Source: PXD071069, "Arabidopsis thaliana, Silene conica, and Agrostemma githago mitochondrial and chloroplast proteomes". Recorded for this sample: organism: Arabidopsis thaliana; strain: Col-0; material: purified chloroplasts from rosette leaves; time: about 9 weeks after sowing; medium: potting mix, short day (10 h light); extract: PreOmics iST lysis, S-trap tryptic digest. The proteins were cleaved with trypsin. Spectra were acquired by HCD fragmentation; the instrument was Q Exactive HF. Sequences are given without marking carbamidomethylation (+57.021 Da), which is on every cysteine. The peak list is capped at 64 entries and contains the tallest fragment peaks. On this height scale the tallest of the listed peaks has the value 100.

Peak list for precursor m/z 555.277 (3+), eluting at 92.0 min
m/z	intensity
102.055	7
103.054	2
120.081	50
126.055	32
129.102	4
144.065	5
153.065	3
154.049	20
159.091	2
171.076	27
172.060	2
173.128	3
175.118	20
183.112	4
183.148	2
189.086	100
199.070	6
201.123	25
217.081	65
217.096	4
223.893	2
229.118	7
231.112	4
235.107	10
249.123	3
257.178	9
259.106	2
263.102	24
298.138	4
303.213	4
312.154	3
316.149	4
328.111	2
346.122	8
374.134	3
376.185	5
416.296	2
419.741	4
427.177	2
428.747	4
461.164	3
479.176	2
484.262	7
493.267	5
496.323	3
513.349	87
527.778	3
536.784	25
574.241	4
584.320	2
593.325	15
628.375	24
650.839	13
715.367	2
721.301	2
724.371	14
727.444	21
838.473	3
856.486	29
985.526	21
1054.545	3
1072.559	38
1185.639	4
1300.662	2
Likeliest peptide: SEFDLSEEVDPIKR [0.99]
PTMs: none
Chemical formula: C72H114N18O27
Monoisotopic mass: 1662.8101 Da
Backbone bonds with an ion: 12 of 13
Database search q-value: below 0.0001
Neutral mass: 1662.809 Da
Stretches of unproven order: S1-E2
Fragment matches: 102.055 is imm. E | 120.081 is imm. F | 173.128 is internal LS-CO | 175.118 is y1 | 183.112 is internal LS-H2O | 189.086 is a2 | 199.070 is b2-H2O | 201.123 is internal LS | 217.081 is b2 | 229.118 is internal DL | 235.107 is internal FD-CO | 257.178 is y4++ | 263.102 is internal FD | 298.138 is internal DLS-H2O | 303.213 is y2 | 312.154 is internal VDP | 316.149 is internal DLS | 328.111 is internal SEE-H2O | 346.122 is internal SEE | 376.185 is internal FDL | 416.296 is y3 | 419.741 is y7-H2O++ | 428.747 is y7++ | 461.164 is b4-H2O | 479.176 is b4 | 484.262 is y8-H2O++ | 493.267 is y8++ | 496.323 is y4-NH3 | 513.349 is y4 | 527.778 is y9-H2O++ | 536.784 is y9++ | 584.320 is y10-H2O++ | 593.325 is y10++ | 628.375 is y5 | 650.839 is y11++ | 715.367 is y12-H2O++ | 724.371 is y12++ | 727.444 is y6 | 838.473 is y7-H2O | 856.486 is y7 | 985.526 is y8 | 1054.545 is y9-H2O | 1072.559 is y9 | 1185.639 is y10 | 1300.662 is y11